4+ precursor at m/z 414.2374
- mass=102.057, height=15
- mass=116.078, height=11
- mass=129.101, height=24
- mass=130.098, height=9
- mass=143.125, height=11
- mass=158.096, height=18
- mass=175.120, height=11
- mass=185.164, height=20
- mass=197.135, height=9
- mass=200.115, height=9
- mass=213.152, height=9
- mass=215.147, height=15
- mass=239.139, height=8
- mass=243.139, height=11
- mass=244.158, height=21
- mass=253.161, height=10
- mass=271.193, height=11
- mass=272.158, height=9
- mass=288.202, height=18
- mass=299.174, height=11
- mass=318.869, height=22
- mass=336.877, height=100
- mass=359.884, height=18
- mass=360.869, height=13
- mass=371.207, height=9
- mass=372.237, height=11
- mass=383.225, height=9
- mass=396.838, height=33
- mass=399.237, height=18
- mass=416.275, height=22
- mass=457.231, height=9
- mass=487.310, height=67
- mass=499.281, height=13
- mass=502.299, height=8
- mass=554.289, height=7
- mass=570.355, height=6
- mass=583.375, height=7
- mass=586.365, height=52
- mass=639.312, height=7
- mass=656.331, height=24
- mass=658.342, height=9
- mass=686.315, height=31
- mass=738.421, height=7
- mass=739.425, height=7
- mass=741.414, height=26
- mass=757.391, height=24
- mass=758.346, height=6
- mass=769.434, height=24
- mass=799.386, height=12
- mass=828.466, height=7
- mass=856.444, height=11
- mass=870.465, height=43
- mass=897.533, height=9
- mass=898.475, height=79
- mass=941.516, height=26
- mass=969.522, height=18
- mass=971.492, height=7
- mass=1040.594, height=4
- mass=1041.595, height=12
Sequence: VIDRDGIEAVVAQIR
Conf.: probable
Molecular formula: C71H124N22O23 | Theoretical neutral mass: 1652.9210 Da | Precursor mass error: -0.3 ppm | From protein: Large ribosomal subunit protein bL28 (rpmB, Q8NS15) | Protein positions: 58-72 | Measured neutral mass: 1652.920 Da | Order not shown by the fragments: V1-G6, A9-V10, V11-Q13
Annotation: y1 175.120, y2 288.202, y5 586.365, b6 656.331, b7 769.434, b8 898.475, y3-NH3 399.237, b6-NH3 639.312, a2 185.164, a8 870.465, VAQ internal 299.174

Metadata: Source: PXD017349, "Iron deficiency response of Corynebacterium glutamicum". Sample species: Corynebacterium glutamicum ATCC 13032. Recorded for this sample: strain: ATCC 13032; genotype: wild type; material: cells; medium: glucose minimal medium; time: late exponential phase; treatment: regular iron; dose: 36 µM iron. Proteins were cut into peptides with trypsin. The experiment used TripleTOF 6600 as its mass spectrometer.